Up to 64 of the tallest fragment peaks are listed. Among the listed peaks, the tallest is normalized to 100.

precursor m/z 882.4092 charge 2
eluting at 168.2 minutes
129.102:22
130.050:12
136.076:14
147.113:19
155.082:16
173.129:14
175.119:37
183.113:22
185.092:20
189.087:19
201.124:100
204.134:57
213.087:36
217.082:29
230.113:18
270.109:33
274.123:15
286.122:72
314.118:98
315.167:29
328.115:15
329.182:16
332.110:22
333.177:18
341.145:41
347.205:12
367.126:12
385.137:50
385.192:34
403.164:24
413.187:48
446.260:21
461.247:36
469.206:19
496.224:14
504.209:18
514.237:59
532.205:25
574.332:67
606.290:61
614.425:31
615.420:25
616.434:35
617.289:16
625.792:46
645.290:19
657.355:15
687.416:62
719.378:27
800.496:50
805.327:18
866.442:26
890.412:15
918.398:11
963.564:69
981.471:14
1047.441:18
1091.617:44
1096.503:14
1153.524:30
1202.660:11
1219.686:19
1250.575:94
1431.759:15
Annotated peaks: [(314.118, "b3"), (1250.575, "y11"), (286.122, "a3"), (606.290, "y5"), (514.237, "b5"), (204.134, "y2"), (385.137, "PGDD internal"), (413.187, "b4"), (625.792, "y11++"), (385.192, "a4"), (270.109, "PGD internal"), (1153.524, "y10"), (315.167, "y3-H2O"), (719.378, "y6"), (866.442, "y7"), (532.205, "PGDDF internal"), (403.164, "C[Carbamidomethyl]LE internal"), (129.102, "y1-H2O"), (446.260, "y4"), (147.113, "y1"), (645.290, "PGDDFL internal"), (333.177, "y3"), (496.224, "b5-H2O"), (981.471, "y8"), (1096.503, "y9")]
Best hit: C[Pyro-carbamidomethyl]GIVTPGDDFLC[Carbamidomethyl]LEGK
How sure: 70%
Other possibilities: other (30%)

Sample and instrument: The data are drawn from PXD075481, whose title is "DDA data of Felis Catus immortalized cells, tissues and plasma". The sample was prepared from Felis catus. Sample conditions: material: brain tissue; health: healthy. Proteolytic enzyme: trypsin. Note that the data were acquired on Q Exactive HF with HCD fragmentation.